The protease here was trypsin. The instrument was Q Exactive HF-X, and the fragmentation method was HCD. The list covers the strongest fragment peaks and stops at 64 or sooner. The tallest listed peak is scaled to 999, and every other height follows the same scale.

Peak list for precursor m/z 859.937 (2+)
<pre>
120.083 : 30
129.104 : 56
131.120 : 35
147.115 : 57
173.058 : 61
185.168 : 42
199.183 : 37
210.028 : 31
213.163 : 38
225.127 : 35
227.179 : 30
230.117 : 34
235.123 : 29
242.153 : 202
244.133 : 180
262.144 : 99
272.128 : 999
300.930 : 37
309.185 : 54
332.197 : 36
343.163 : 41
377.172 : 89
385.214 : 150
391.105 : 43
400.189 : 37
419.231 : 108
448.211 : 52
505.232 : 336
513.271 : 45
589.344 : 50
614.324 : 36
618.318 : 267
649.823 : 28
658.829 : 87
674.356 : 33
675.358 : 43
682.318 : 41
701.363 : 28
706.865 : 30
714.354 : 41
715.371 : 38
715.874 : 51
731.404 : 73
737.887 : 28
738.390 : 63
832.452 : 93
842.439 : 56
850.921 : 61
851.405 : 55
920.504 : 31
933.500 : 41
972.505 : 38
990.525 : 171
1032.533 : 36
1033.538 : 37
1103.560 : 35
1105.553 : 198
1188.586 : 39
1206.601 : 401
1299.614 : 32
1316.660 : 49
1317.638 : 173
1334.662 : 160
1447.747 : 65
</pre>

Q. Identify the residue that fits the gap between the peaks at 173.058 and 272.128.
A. Here the gap is 99.070, a match for valine (V) with its residue mass of 99.068.

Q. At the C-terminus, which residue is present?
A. K = lysine.

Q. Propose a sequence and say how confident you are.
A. DGVIQTDGTTILGADDK
Est. probability: 99%
Alternative assignments: none

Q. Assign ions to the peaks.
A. 129.104 y1-H2O, 147.115 y1, 173.058 b2, 185.168 internal-VI-CO, 199.183 internal-IL-CO, 213.163 internal-VI, 227.179 internal-IL, 230.117 internal-QT, 242.153 internal-IQ, 244.133 a3, 262.144 y2, 272.128 b3, 377.172 y3, 385.214 b4, 448.211 y4, 505.232 y5, 513.271 b5, 614.324 b6, 618.318 y6, 658.829 y13-H2O^2, 715.371 y14-H2O^2, 715.874 y14-H2O^2+i, 731.404 y7, 832.452 y8, 933.500 y9, 972.505 y10-H2O, 990.525 y10, 1105.553 y11, 1188.586 y12-H2O, 1206.601 y12, 1316.660 y13-H2O, 1317.638 y13-NH3, 1334.662 y13, 1447.747 y14